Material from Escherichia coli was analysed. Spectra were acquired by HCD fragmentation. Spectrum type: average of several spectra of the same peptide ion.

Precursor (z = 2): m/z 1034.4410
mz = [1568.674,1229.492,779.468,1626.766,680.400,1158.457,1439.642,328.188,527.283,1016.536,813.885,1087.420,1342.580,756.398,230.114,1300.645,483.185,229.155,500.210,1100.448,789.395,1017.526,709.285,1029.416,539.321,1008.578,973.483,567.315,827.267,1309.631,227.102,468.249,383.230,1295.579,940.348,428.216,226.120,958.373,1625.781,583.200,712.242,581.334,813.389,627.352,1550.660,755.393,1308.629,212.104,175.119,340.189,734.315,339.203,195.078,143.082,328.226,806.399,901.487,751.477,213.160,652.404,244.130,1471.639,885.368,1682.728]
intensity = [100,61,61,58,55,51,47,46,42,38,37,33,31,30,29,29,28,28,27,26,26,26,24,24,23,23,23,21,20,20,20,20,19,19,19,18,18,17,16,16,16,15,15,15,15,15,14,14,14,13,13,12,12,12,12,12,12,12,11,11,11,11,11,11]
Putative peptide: AAENNPELAAFIDEC[Glutathione]R
Est. probability: 99%
Calculated monoisotopic mass: 2066.8674 Da; Explained intensity: 32%; Bond coverage: 13 of 15; Protein match: Leucine--tRNA ligase (leuS, P07813); Order not shown by the fragments: E3-N4
Ion assignments: 175.119 [y1 +R], 583.200 [y2 +C[Glutathione]], 712.242 [y3 +E], 827.267 [y4 +D], 940.348 [y5 +I], 1087.420 [y6 +F], 1158.457 [y7 +A], 1229.492 [y8 +A], 1342.580 [y9 +L], 1471.639 [y10 +E], 1568.674 [y11 +P], 1682.728 [y12 +N], 143.082 [b2 +AA], 500.210 [b5 +ENN], 1550.660 [y11-H2O], 483.185 [b5-NH3], 709.285 [b7-NH3], 244.130 [a3], 340.189 [int. PEL]